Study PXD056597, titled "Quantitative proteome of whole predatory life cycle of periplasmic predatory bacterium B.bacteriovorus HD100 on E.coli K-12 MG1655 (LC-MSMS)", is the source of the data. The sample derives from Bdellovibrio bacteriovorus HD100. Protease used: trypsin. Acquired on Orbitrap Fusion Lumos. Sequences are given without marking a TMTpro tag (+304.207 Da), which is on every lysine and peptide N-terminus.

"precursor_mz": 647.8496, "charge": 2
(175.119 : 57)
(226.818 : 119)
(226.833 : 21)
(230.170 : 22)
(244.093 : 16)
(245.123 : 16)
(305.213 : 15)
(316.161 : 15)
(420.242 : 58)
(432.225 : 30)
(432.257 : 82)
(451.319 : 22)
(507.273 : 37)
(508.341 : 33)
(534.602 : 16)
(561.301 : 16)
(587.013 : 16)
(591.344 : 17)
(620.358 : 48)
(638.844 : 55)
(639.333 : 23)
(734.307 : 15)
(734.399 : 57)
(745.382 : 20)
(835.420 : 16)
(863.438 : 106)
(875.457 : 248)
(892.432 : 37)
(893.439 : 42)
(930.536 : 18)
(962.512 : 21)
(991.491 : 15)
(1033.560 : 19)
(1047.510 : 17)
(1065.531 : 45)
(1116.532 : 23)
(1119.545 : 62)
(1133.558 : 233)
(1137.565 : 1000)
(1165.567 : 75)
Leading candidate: DSLNEVASR (prob. 99%)
PTMs: only the fixed ones
Chemical formula: C47[13C]7H92N14[15N]2O20
Intensity explained: 30%
Cleavages seen: 7 of 8
Protein: Chromosome partition protein Smc (smc, Q6MNS9)
Position in protein: 487-495
Taxon: Bdellovibrio bacteriovorus
Precursor neutral mass: 1293.685 Da
Peak labels:
(175.119 : 57) y1
(226.818 : 119) ?
(226.833 : 21) ?
(230.170 : 22) ?
(244.093 : 16) ?
(245.123 : 16) y2-NH3
(305.213 : 15) whole tag
(316.161 : 15) y3-NH3
(420.242 : 58) b1
(432.225 : 30) ?
(432.257 : 82) y4
(451.319 : 22) ?
(507.273 : 37) b2
(508.341 : 33) ?
(534.602 : 16) ?
(561.301 : 16) y5
(587.013 : 16) ?
(591.344 : 17) ?
(620.358 : 48) b3
(638.844 : 55) parent-H2O 2+
(639.333 : 23) parent-NH3 2+
(734.307 : 15) ?
(734.399 : 57) b4
(745.382 : 20) ?
(835.420 : 16) ?
(863.438 : 106) b5
(875.457 : 248) y8
(892.432 : 37) ?
(893.439 : 42) ?
(930.536 : 18) ?
(962.512 : 21) b6
(991.491 : 15) ?
(1033.560 : 19) ?
(1047.510 : 17) ?
(1065.531 : 45) ?
(1116.532 : 23) ?
(1119.545 : 62) ?
(1133.558 : 233) ?
(1137.565 : 1000) ?
(1165.567 : 75) ?